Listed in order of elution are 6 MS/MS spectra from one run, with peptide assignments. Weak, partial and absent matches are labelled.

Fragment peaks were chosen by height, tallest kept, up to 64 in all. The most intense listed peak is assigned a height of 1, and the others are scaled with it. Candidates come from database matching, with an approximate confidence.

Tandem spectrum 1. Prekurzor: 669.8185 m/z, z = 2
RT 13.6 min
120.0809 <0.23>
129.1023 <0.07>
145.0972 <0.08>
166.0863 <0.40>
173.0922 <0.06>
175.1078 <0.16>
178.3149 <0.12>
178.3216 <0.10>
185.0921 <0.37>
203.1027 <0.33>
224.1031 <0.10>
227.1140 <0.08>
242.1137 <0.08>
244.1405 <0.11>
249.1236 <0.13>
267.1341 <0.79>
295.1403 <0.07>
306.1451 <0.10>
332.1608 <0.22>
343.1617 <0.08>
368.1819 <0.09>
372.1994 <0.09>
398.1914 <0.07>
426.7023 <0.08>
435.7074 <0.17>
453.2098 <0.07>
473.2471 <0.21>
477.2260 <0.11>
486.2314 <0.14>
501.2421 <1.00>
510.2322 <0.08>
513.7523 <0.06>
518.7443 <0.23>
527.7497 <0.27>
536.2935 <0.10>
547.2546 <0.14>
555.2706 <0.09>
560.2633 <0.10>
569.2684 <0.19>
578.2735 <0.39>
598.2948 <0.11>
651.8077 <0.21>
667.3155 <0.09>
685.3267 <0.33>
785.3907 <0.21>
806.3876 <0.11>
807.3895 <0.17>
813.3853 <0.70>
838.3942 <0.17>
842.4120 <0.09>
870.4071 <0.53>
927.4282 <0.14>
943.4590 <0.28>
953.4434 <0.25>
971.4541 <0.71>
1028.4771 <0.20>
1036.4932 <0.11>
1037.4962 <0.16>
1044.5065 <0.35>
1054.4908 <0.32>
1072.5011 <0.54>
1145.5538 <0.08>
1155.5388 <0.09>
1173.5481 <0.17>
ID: SRQEPSQGTTTF (0.99)
Theoretical neutral mass: 1337.6212 Da
Cleavages seen: 10 of 11
Order not shown by the fragments: S1-R2
Peak labels:
120.0809 imm. F
166.0863 y1
175.1078 int TT-CO
185.0921 int PS
203.1027 int TT
227.1140 b2-NH3
244.1405 b2
249.1236 y2-H2O
267.1341 y2
368.1819 y3
372.1994 b3
398.1914 b7-H2O 2+
426.7023 b8-H2O 2+
435.7074 b8 2+
473.2471 a4
477.2260 b9-H2O 2+
486.2314 b9 2+
501.2421 b4
527.7497 b10-H2O 2+
578.2735 b11-H2O 2+
598.2948 b5
667.3155 b6-H2O
685.3267 b6
785.3907 a7
813.3853 b7
838.3942 y8
842.4120 a8
870.4071 b8
943.4590 a9
953.4434 b9-H2O
971.4541 b9
1044.5065 a10
1054.4908 b10-H2O
1072.5011 b10
1145.5538 a11
1155.5388 b11-H2O
1173.5481 b11

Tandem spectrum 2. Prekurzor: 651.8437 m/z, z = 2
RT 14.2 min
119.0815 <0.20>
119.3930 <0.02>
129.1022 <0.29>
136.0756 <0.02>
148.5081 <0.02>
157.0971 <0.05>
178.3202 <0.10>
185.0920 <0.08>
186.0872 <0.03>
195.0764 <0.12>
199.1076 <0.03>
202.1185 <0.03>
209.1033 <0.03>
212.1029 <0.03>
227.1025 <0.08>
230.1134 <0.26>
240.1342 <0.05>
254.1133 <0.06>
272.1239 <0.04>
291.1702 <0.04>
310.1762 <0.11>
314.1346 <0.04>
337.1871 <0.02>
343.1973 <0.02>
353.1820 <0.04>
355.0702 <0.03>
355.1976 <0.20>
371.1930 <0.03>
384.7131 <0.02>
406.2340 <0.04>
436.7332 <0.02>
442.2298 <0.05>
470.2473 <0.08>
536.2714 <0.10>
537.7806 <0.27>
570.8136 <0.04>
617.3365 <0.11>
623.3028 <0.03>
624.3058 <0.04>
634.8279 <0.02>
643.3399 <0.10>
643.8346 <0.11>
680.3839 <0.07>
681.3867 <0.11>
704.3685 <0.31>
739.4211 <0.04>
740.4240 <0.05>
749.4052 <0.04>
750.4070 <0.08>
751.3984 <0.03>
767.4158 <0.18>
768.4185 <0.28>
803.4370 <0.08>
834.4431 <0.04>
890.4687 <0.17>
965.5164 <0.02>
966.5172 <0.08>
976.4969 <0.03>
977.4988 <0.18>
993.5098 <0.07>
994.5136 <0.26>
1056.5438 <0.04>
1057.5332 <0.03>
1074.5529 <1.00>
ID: QRGQPLSPEKY (0.85)
Theoretical neutral mass: 1301.6728 Da
Cleavages seen: 4 of 10
Order not shown by the fragments: Q1-Q4, P5-L6, P8-E9, K10-Y11
Peak labels:
136.0756 imm. Y
310.1762 y2
470.2473 b4
536.2714 y4
623.3028 y5
680.3839 b6
739.4211 a7
749.4052 b7-H2O
767.4158 b7
965.5164 a9
993.5098 b9

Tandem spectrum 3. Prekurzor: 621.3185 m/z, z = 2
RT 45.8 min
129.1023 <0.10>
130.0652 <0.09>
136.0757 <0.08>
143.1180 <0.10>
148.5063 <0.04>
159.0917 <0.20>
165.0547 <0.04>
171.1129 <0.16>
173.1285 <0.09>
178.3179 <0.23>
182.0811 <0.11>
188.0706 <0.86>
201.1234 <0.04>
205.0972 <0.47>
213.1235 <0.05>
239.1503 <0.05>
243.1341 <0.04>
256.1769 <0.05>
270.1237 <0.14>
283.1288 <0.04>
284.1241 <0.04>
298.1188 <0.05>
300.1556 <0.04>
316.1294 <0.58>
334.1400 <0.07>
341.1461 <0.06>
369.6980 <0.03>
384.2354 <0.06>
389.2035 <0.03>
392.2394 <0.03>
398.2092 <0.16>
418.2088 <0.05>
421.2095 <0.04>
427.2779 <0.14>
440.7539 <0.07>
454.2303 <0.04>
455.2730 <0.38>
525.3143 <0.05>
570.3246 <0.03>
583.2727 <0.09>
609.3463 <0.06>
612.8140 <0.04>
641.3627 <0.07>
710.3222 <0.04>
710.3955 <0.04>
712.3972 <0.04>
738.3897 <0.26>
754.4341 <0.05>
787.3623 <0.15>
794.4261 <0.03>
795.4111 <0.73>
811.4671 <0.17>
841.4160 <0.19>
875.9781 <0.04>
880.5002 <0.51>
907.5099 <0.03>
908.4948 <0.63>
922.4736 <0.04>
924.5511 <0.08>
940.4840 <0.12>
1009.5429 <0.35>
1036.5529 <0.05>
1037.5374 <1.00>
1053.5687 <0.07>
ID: VRQAPGQ[+0.9840]GLEW (0.99)
Theoretical neutral mass: 1240.6200 Da
Cleavages seen: 8 of 10
Order not shown by the fragments: V1-R2, P5-G6
Peak labels:
143.1180 int GL-CO
159.0917 imm. W
171.1129 int GL
205.0972 y1
239.1503 b2-NH3
243.1341 int LE
256.1769 b2
284.1241 int PGQ[+0.9840]
300.1556 int Q[+0.9840]GL
316.1294 y2-H2O
334.1400 y2
341.1461 int PGQ[+0.9840]G
369.6980 b7 2+
384.2354 b3
389.2035 b8-H2O 2+
398.2092 b8 2+
427.2779 a4
454.2303 int PGQ[+0.9840]GL
455.2730 b4
583.2727 int PGQ[+0.9840]GLE
609.3463 b6
710.3955 a7
738.3897 b7
787.3623 y7
795.4111 b8
880.5002 a9
908.4948 b9
1009.5429 a10
1037.5374 b10

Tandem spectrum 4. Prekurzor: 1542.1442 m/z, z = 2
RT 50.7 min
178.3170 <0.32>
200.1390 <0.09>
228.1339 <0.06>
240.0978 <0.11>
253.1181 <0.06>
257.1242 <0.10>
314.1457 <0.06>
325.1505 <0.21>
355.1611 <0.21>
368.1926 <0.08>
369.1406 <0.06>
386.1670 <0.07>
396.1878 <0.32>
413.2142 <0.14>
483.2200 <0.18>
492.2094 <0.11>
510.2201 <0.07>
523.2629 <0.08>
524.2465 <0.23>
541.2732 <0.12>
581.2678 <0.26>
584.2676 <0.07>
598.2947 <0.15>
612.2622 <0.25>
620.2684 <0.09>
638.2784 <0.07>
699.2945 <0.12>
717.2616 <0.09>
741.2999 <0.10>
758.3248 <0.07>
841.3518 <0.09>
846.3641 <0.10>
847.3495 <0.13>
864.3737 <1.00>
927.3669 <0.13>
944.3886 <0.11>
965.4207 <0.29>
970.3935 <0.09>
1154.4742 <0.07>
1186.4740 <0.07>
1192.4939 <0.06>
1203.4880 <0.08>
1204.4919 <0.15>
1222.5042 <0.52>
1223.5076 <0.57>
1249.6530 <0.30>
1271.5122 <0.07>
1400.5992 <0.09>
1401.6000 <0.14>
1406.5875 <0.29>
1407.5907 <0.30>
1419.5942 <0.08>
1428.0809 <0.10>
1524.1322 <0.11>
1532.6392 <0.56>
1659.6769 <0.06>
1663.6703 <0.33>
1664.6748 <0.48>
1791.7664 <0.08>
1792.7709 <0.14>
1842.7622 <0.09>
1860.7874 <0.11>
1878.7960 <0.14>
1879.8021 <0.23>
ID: QVGGAQGC[+57.0215]GEC[+57.0215]VSKPC[+57.0215]PSPC[+57.0215]TPEQQESF with an M+2 precursor (0.99)
Theoretical neutral mass: 3080.2732 Da
Cleavages seen: 16 of 27
Order not shown by the fragments: Q1-V2, G3-A5, G9-E10, C11-V12, P15-C16, P17-S18, P19-C20, P22-E23, Q25-E26, S27-F28
Peak labels:
200.1390 a2
228.1339 b2
253.1181 y2
257.1242 int QQ
314.1457 int GGAQ
325.1505 b4-NH3
355.1611 int PEQ
386.1670 int EQQ
396.1878 b5-NH3
413.2142 b5
483.2200 int PEQQ
492.2094 y4-H2O
510.2201 y4
523.2629 b6-H2O
524.2465 b6-NH3
541.2732 b6
581.2678 b7-NH3
598.2947 b7
612.2622 int PEQQE
620.2684 y5-H2O
638.2784 y5
699.2945 int PEQQES
741.2999 b8-NH3
758.3248 b8
846.3641 y7-H2O
847.3495 y7-NH3
864.3737 y7
927.3669 b10-NH3
944.3886 b10
965.4207 y8
1203.4880 b12
1204.4919 y10-H2O
1222.5042 y10
1223.5076 y10 iso1
1400.5992 b14-H2O
1401.6000 b14-NH3
1406.5875 y12
1407.5907 y12 iso1
1532.6392 p-NH3 2+
1663.6703 y14
1664.6748 y14 iso1
1791.7664 y15
1792.7709 y15 iso1
1842.7622 b18-NH3
1860.7874 y16-H2O
1878.7960 y16
1879.8021 y16 iso1

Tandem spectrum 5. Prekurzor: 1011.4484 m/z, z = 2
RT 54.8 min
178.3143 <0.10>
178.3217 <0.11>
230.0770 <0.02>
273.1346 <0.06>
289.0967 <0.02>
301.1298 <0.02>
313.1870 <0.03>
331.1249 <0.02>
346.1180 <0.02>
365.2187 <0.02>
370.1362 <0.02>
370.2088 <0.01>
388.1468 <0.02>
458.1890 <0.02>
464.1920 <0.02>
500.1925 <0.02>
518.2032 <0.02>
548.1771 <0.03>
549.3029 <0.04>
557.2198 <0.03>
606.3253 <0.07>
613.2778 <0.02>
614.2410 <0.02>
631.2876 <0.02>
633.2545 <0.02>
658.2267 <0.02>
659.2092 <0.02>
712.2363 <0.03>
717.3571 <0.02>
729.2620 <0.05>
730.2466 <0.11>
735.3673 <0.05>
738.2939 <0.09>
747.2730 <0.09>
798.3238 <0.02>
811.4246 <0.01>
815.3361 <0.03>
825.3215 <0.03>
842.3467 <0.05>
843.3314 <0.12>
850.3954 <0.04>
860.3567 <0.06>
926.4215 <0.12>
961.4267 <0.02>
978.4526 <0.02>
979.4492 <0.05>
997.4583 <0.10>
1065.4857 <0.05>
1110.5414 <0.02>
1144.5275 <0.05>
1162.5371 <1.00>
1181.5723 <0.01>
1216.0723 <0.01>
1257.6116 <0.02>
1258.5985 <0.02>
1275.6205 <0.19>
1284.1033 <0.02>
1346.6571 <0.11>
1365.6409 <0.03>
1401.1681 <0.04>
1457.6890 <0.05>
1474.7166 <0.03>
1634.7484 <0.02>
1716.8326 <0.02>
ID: NN[+0.9840]TGC[+57.0215]QALPSQDEGPSKAF (0.70); alternatively N[+0.9840]NTGC[+57.0215]QALPSQDEGPSKAF (0.30)
The fragments leave the site open.
Peak labels (best match):
230.0770 b2
289.0967 int C[+57.0215]Q
313.1870 int QAL
331.1249 b3
346.1180 int GC[+57.0215]Q
365.2187 y3
370.1362 b4-H2O
370.2088 int GPSK
388.1468 b4
548.1771 b5
549.3029 y5
557.2198 int PSQDE
606.3253 y6
614.2410 int PSQDEG
658.2267 b6-H2O
659.2092 b6-NH3
717.3571 y7-H2O
729.2620 b7-H2O
730.2466 b7-NH3
735.3673 y7
747.2730 b7
842.3467 b8-H2O
843.3314 b8-NH3
850.3954 y8
860.3567 b8
961.4267 y9-NH3
978.4526 y9
1065.4857 y10
1144.5275 y11-H2O
1162.5371 y11
1257.6116 y12-H2O
1258.5985 y12-NH3
1275.6205 y12
1346.6571 y13
1457.6890 y14-NH3
1474.7166 y14
1634.7484 y15

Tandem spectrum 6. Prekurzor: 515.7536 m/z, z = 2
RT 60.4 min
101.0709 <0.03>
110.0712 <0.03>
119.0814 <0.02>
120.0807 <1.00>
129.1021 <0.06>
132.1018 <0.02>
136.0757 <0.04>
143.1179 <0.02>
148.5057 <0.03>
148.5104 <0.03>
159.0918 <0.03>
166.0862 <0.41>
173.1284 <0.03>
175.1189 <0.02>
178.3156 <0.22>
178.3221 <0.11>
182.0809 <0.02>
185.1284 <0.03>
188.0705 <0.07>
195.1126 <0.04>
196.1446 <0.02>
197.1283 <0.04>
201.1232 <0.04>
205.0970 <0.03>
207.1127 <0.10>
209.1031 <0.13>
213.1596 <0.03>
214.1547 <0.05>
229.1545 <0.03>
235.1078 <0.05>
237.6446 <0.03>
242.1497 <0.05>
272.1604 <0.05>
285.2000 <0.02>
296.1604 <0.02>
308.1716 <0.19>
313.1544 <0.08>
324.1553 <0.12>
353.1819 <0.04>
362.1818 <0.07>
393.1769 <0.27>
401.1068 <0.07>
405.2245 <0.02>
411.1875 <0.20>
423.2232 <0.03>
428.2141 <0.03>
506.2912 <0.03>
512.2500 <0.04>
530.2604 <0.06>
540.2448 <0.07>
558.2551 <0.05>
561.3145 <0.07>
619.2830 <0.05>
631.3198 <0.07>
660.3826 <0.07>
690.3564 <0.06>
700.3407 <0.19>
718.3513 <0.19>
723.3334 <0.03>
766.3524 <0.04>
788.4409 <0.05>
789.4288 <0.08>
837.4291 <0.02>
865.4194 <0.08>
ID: AHVPPESFF (0.99)
Theoretical neutral mass: 1029.4920 Da
Cleavages seen: 6 of 8
Order not shown by the fragments: A1-H2, P5-E6
Peak labels:
110.0712 imm. H
120.0807 imm. F
166.0862 y1
195.1126 int PP
197.1283 int VP
207.1127 int SF-CO
209.1031 b2
235.1078 int SF
308.1716 b3
313.1544 y2
324.1553 int PPE
405.2245 b4
411.1875 int PPES
423.2232 int VPPE
558.2551 int PPESF
631.3198 b6
690.3564 a7
700.3407 b7-H2O
718.3513 b7
723.3334 y6
837.4291 a8
865.4194 b8

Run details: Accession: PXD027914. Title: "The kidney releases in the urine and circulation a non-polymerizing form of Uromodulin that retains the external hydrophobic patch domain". The analysed material came from Homo sapiens. Digestion: chymotrypsin. Fragmentation was carried out by HCD.